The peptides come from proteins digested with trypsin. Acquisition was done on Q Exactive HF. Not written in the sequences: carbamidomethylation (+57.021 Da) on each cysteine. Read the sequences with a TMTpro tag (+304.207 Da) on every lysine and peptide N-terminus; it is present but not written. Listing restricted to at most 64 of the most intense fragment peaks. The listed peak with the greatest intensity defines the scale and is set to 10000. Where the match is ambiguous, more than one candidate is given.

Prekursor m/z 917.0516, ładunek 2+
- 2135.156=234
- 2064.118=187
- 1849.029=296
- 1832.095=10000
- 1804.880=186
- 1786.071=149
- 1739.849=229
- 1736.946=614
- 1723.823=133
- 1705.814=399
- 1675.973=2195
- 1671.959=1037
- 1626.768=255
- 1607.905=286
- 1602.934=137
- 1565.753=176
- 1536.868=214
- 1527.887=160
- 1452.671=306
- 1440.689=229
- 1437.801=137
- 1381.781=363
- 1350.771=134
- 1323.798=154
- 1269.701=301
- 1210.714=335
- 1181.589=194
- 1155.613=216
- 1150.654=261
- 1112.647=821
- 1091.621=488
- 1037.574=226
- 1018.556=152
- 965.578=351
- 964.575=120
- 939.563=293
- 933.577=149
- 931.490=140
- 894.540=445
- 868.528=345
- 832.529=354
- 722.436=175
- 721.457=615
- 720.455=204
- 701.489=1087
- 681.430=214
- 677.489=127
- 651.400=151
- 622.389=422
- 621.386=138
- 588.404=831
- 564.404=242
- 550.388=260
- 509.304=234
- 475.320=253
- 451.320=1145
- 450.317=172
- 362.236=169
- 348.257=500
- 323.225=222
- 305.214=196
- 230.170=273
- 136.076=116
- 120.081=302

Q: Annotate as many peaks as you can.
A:
- 451.320: y1
- 1112.647: y7
- 721.457: b4
- 894.540: y5
- 622.389: b3
- 965.578: y6
- 868.528: b5
- 120.081: imm F
- 1269.701: b9
- 939.563: b6
- 564.404: y2
- 509.304: b2
- 305.214: tag ion
- 362.236: b1
- 677.489: y3

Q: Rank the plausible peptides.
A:
- GFLVFAGCLLK, 0.99

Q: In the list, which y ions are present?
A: y1, y2, y3, y5, y6 and y7.

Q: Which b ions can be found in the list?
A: b1, b2, b3, b4, b5, b6 and b9.

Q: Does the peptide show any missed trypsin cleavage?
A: It has none.

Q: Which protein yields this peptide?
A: D-beta-hydroxybutyrate dehydrogenase, mitochondrial (Bdh1, P29147), residues 79 to 89.